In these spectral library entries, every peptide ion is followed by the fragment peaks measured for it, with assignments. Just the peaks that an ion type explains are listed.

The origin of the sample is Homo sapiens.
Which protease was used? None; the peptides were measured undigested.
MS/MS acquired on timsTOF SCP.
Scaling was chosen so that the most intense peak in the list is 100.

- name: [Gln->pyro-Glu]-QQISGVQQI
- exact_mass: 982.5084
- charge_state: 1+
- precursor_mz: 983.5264
260.163|4 y2
285.161|4 int GVQ
325.193|7 a3
353.183|15 b3
370.213|20 y3-H2O
372.190|10 int SGVQ
388.222|27 y3
413.219|7 int GVQQ
422.204|10 b4-H2O
440.216|32 b4
479.226|88 b5-H2O
487.292|11 y4
497.235|50 b5
527.283|3 y5-NH3
544.310|9 y5
568.309|27 a6
578.293|6 b6-H2O
579.285|3 b6-NH3
596.306|100 b6
613.331|6 y6-H2O
614.321|10 y6-NH3
631.346|13 y6
724.363|16 b7
727.395|5 y7-NH3
744.434|7 y7
834.422|5 b8-H2O
852.422|23 b8
Certainty: confident, 99%

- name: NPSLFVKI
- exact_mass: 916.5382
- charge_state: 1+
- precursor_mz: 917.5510
260.199|10 y2
298.180|8 int PSL
299.138|10 b3
330.183|5 int SLF-H2O
348.196|24 int SLF
384.228|26 a4
412.219|15 b4
445.247|19 int PSLF
506.338|30 y4
541.272|6 b5-H2O
542.263|81 b5-NH3
544.310|13 int PSLFV
559.290|100 b5
619.421|16 y5
630.358|18 a6
640.344|23 b6-H2O
658.357|94 b6
672.406|5 int PSLFVK
689.427|4 y6-NH3
706.452|15 y6
768.446|4 b7-H2O
786.453|22 b7
803.503|28 y7
899.542|8 precursor-H2O
Certainty: confident, 99%